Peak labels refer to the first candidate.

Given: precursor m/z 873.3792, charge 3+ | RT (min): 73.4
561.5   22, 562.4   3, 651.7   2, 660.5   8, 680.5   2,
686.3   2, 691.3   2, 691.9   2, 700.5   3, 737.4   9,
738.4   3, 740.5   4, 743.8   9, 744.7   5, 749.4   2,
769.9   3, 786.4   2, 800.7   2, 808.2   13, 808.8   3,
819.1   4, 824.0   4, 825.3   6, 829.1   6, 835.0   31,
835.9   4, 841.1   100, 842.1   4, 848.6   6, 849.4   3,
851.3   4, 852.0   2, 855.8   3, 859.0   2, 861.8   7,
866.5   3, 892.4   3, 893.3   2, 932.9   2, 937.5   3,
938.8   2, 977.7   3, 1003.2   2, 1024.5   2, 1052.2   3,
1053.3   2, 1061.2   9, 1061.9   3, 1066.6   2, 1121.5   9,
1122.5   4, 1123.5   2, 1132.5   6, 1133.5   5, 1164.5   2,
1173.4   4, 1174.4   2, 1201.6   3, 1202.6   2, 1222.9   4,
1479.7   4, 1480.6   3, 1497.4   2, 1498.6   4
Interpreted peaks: 737.4 y6, 866.5 y7 +E, 937.5 y8 +A, 1121.5 y10 +PS, 561.5 y10^2+, 660.5 y12^2+ +PT, 743.8 y13^2+ +S[Phospho], 977.7 y17^2+, 1061.2 y18^2+ +S[Phospho], 1132.5 b10, 700.5 b13-H3PO4^2+, 892.4 b17-H3PO4^2+, 841.1 prec-H3PO4^3+, 738.4 y6 isotope, 1122.5 y10 isotope, 1133.5 b10 isotope
Proposed sequence: [Gln->pyro-Glu]-QSLGES[Phospho]PRTLS[Phospho]PTPSAEGYQDVR 75%; alternatively [Gln->pyro-Glu]-QS[Phospho]LGESPRTLS[Phospho]PTPSAEGYQDVR 15%
The doubt is over which residue is modified.
Source protein: Actin-binding LIM protein 1 (Ablim1, Q8K4G5)
Precursor neutral mass: 2617.116 Da

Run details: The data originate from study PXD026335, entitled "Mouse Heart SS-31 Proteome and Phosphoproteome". Source species: Mus musculus. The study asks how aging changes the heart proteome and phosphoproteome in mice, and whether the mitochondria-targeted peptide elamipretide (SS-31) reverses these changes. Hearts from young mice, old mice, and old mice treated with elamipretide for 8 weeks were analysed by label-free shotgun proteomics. Sample conditions: material: heart; extract: phosphopeptide enrichment (Fe-IMAC); method: LTQ Orbitrap Velos, CID ion trap MS/MS. The protease here was trypsin. For these spectra the fragmentation method was CID. The fragment scans are low resolution (about ±0.5 m/z).